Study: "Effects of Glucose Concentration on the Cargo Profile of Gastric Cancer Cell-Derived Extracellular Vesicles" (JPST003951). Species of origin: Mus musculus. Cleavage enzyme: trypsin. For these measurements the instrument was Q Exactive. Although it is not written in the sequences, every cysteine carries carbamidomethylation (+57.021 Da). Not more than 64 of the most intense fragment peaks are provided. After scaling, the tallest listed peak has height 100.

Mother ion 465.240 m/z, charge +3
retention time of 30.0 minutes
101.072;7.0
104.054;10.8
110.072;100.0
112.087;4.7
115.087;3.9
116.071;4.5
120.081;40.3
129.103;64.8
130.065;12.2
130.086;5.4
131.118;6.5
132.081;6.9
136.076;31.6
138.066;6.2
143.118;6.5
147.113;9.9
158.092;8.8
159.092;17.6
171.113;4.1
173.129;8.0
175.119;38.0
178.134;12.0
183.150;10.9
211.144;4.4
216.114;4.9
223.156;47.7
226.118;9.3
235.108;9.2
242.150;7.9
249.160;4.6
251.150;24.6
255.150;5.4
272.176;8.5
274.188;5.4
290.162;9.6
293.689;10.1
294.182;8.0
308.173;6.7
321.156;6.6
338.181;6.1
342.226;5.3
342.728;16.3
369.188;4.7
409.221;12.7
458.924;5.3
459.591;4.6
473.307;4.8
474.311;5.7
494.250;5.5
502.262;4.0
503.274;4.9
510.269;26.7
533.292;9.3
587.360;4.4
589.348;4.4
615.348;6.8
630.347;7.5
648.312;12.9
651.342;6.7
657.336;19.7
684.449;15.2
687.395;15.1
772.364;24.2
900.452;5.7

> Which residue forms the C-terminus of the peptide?
It is arginine (R).

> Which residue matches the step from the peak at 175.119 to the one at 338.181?
The gap comes to 163.062. The residue that fits is tyrosine (Y), residue mass 163.063.

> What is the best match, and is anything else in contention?
HIGWKDFTAYR, 0.99

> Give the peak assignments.
110.072  immonium H
112.087  immonium R-NH3
120.081  immonium F
136.076  immonium Y
143.118  int. IG-CO
158.092  y1-NH3+
159.092  immonium W
171.113  int. IG
175.119  y1+
223.156  a2+
235.108  int. AY
251.150  b2+
290.162  b3-H2O+
308.173  b3+
321.156  y2-NH3+
338.181  y2+
369.188  b6++
409.221  y3+
494.250  b4+
510.269  y4+
657.336  y5+
772.364  y6+
900.452  y7+

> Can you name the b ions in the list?
b2, b3, b4 and b6.

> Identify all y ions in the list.
y1, y2, y3, y4, y5, y6 and y7.

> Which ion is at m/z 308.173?
Identity of m/z 308.173: b3+ - the first 3 residues (HIG), charge 1+.

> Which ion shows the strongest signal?
m/z 110.072 is identified as immonium H, representing the immonium ion of histidine.